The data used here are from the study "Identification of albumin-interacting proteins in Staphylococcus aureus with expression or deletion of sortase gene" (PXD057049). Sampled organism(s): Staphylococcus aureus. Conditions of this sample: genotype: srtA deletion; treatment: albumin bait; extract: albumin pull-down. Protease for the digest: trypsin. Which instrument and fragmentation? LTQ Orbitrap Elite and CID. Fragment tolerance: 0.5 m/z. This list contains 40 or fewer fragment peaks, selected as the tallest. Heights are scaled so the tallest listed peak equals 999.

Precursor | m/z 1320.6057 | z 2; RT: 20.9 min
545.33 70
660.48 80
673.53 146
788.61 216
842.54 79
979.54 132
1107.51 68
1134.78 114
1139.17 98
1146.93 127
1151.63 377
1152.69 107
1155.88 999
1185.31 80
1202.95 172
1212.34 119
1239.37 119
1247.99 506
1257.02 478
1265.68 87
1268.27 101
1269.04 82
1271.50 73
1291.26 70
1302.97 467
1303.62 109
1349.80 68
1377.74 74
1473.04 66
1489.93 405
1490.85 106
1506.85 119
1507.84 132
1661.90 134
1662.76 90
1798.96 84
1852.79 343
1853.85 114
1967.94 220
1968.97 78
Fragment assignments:
y6 673.53
y7 +D 788.61
y10 +C[+57.0215]AD 1134.78
y13 +LLE 1489.93
y15 +GD 1661.90
y16 +H 1798.96
y20++ 1202.95
y21++ +H 1271.50
b6 842.54
b7 +H 979.54
b9 +GD 1151.63
b11 +LL 1377.74
b12 +E 1506.85
b15 +C[+57.0215]AD 1852.79
b16 +D 1967.94
b19++ +RAD 1155.88
b20++ +L 1212.34
b21++ +A 1247.99
a11 1349.80
b9 isotope 1152.69
y13 isotope 1490.85
b12 isotope 1507.84
y15 isotope 1662.76
b15 isotope 1853.85
b16 isotope 1968.97
Putative peptide: VHK[+14.0157]E[+14.0157]C[+57.0215]C[+57.0215]HGDLLEC[+57.0215]ADDRADLAK
Conf.: 0.85
Competing matches: none close
Formula: C107H174N34O38S3; Theoretical neutral mass: 2639.1890 Da; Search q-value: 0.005; Protein match: Albumin (ALB, P02769); Precursor neutral mass: 2639.197 Da; Order taken from the database: K3-C6, G8-D9, C13-D15, R17-D19